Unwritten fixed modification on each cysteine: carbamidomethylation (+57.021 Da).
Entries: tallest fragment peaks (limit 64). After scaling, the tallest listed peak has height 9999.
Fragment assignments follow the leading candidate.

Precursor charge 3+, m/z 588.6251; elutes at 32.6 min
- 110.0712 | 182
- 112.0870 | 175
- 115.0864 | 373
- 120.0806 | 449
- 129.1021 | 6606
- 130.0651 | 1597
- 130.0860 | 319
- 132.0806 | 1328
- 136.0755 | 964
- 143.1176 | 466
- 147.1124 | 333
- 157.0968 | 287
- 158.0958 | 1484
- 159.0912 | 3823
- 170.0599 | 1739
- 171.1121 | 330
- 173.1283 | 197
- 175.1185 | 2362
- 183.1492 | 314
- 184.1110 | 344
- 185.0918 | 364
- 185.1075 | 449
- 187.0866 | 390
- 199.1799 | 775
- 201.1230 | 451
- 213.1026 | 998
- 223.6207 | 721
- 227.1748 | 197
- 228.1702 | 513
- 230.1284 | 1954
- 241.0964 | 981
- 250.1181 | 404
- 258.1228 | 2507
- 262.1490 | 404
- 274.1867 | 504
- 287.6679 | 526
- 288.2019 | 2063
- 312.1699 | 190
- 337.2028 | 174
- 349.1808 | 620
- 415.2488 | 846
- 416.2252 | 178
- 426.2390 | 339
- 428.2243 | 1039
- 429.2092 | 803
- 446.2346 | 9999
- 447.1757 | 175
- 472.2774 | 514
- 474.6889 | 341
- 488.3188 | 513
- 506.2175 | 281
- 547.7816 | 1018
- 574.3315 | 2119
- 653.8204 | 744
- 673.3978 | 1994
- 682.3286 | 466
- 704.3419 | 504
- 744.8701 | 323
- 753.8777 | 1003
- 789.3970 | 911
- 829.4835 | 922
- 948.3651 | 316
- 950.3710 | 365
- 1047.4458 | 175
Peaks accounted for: 175.12 -> y1, 262.15 -> y2, 349.18 -> y3, 446.23 -> y4, 223.62 -> y4²⁺, 574.33 -> y5, 287.67 -> y5²⁺, 673.40 -> y6, 337.20 -> y6²⁺, 829.48 -> y8, 415.25 -> y8²⁺, 547.78 -> y11²⁺, 653.82 -> y13²⁺, 704.34 -> y14²⁺, 753.88 -> y15²⁺, 789.40 -> y16²⁺, 258.12 -> b2, 428.22 -> y4-H2O, 429.21 -> y4-NH3, 744.87 -> y15-H2O²⁺, 230.13 -> a2, 129.10 -> internal GV-CO, 143.12 -> internal AV-CO, 157.10 -> internal GV, 171.11 -> internal AV, 173.13 -> internal VT-CO, 185.09 -> internal PS, 201.12 -> internal VT, 228.17 -> internal VK, 112.09 -> immonium R-NH3, 159.09 -> immonium W
Suggested sequence: WAVTPDAGDGVVKPSSR and a sodium ion in place of a proton (+21.982 Da), position not fixed by the fragments
ID confidence: very likely, 90%
Source protein: DNA repair protein RAD52 homolog (RAD52, P43351)
Protein's organism: Homo sapiens
Measured neutral mass: 1762.853 Da

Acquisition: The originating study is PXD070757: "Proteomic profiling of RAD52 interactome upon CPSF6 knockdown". The material is from Homo sapiens. Experimental condition: strain: HEK293T; material: cells; treatment: RAD52-FLAG bait; extract: anti-FLAG immunoprecipitation. Protease: trypsin. Instrument and fragmentation method: Q Exactive, HCD.